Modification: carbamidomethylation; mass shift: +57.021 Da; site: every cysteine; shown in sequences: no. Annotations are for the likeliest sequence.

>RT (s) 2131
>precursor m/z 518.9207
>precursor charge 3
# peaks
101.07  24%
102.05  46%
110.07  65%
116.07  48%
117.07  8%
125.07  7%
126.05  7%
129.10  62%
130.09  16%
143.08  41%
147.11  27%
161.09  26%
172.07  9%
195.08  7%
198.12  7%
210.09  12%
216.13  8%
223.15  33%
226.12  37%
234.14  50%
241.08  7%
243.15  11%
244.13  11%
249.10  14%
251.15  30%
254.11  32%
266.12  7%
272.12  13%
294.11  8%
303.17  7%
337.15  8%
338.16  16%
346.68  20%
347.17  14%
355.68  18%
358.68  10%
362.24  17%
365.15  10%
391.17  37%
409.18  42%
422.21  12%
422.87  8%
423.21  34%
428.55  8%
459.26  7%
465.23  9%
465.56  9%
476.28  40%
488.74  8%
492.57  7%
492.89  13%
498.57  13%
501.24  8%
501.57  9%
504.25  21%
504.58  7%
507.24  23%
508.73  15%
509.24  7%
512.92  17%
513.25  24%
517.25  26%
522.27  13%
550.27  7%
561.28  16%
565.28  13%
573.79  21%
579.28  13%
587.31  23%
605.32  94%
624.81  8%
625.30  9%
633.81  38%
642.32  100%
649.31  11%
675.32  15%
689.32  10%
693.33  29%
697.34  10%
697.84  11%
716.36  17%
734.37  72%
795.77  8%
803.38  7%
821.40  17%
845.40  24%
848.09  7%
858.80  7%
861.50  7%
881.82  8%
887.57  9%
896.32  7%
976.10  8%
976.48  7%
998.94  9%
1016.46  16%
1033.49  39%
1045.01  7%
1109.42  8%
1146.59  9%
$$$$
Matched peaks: 147.11: y1+, 234.14: y2+, 362.24: y3+, 476.28: y4+, 605.32: y5+, 303.17: y5++, 734.37: y6+, 488.74: y8++, 1033.49: y9+, 517.25: y9++, 573.79: y10++, 642.32: y11++, 428.55: y11+++, 272.12: b2+, 409.18: b3+, 522.27: b4+, 693.33: b6+, 347.17: b6++, 129.10: y1-H2O+, 130.09: y1-NH3+, 216.13: y2-H2O+, 459.26: y4-NH3+, 587.31: y5-H2O+, 716.36: y6-H2O+, 358.68: y6-H2O++, 845.40: y7-NH3+, 423.21: y7-NH3++, 1016.46: y9-NH3+, 508.73: y9-NH3++, 565.28: y10-NH3++, 633.81: y11-NH3++, 697.34: y12-H2O++, 697.84: y12-NH3++, 254.11: b2-H2O+, 391.17: b3-H2O+, 561.28: b5-H2O+, 675.32: b6-H2O+, 338.16: b6-H2O++, 803.38: b7-H2O+, 116.07: a1+, 244.13: a2+, 512.92: p-H2O+++, 513.25: p-NH3+++, 172.07: internal-GN, 223.15: internal-HI-CO, 243.15: internal-NK, 251.15: internal-HI, 266.12: internal-QH, 422.21: internal-HIGN, 101.07: Q immonium, 102.05: E immonium, 110.07: H immonium
Plausible peptides:
#1 (ac)-TQHIGNQEENKSK (prob. 0.99)
Intensity explained: 72% | From protein: Receptor-type tyrosine-protein phosphatase C (PTPRC, P08575) | Location: 959-971 | Organism: Homo sapiens | Neutral mass: 1553.740 Da

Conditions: Derived from Homo sapiens. The proteins had been digested by trypsin. MS/MS fragmentation: HCD.